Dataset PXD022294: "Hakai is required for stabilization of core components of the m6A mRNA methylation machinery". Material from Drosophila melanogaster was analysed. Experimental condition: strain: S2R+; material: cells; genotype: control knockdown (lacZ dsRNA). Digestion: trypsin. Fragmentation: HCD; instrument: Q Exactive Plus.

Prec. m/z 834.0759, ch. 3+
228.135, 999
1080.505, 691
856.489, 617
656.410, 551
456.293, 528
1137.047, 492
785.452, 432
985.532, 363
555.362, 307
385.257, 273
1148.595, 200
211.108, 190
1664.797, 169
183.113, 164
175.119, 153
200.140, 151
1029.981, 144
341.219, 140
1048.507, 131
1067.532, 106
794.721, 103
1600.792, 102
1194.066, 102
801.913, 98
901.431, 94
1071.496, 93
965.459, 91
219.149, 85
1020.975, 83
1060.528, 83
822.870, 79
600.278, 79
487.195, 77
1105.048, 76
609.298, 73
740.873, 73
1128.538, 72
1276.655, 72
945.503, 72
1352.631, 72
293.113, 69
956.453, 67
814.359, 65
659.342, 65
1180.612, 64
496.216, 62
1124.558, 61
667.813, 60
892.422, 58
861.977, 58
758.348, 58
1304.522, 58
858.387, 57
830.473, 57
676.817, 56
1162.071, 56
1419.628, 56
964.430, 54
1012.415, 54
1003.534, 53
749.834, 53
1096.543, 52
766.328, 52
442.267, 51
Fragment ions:
y1: 175.119
y3: 385.257
y4: 456.293
y5: 555.362
y6: 656.410
y7: 785.452
y8: 856.489
y9: 985.532
y10: 1148.595
y11: 1276.655
y15: 1664.797
y16^2+: 901.431
y17^2+: 965.459
y18^2+: 1029.981
y20^2+: 1137.047
y21^2+: 1194.066
b2: 228.135
b3: 341.219
b4: 442.267
b9: 1080.505
b12: 1352.631
b12^2+: 676.817
b13^2+: 758.348
b14^2+: 822.870
b15^2+: 858.387
y15-64: 1600.792
y16-18^2+: 892.422
y17-18^2+: 956.453
y18-18^2+: 1020.975
y19-18^2+: 1071.496
y20-64^2+: 1105.048
y20-17^2+: 1128.538
y21-64^2+: 1162.071
b2-17: 211.108
b12-18^2+: 667.813
b13-17^2+: 749.834
b14-17^2+: 814.359
b17-18^2+: 964.430
a2: 200.140
internal YE: 293.113
internal TEQH: 496.216
Ranking:
* LNITEQHPM(+15.99)GSQYEAETVAPLR - 99%
Intensity explained: 82% | Order not shown by the fragments: P8-M9, G10-S11, P20-L21